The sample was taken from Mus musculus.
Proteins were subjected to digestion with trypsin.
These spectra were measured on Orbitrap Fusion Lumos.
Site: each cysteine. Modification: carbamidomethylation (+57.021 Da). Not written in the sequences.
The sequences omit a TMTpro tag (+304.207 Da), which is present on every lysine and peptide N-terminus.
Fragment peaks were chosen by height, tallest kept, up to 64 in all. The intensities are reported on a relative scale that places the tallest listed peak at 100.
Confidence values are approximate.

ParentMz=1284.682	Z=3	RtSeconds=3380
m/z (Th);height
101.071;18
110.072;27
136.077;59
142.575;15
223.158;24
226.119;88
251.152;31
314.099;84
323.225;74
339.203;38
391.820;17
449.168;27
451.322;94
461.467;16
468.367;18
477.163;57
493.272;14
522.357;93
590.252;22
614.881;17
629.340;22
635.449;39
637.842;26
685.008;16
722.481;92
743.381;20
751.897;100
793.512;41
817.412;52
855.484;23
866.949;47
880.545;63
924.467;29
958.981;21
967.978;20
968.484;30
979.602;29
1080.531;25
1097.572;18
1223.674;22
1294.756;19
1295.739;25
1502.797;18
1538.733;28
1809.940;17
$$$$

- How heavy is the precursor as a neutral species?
  3851.024 Da. Working: subtract the proton mass 1.00728 from the m/z, then multiply by 3.

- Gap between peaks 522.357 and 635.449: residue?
  The interval measures 113.092 and matches leucine or isoleucine (L/I), residue mass 113.084.

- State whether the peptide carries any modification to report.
  Nope.

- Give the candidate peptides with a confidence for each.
  #1 HLSNVSSTGSIDMVDSPQLATLADEVSASLAK - 0.99

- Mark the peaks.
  {"imm. Q": 101.071, "imm. H": 110.072, "internal-PQ": 226.119, "internal-PQL": 339.203, "y1": 451.322, "y2": 522.357, "y3": 635.449, "b10(2+)": 637.842, "y4": 722.481, "b12-NH3(2+)": 743.381, "b12(2+)": 751.897, "y5": 793.512, "b13(2+)": 817.412, "b5": 855.484, "b14(2+)": 866.949, "y6": 880.545, "b15(2+)": 924.467, "b16-H2O(2+)": 958.981, "b16(2+)": 967.978, "b16(2+) 13C": 968.484, "y7": 979.602, "b18(2+)": 1080.531, "y9": 1223.674, "b12": 1502.797}

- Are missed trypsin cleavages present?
  No.

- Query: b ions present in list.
  b5, b10, b12, b13, b14, b15, b16 and b18.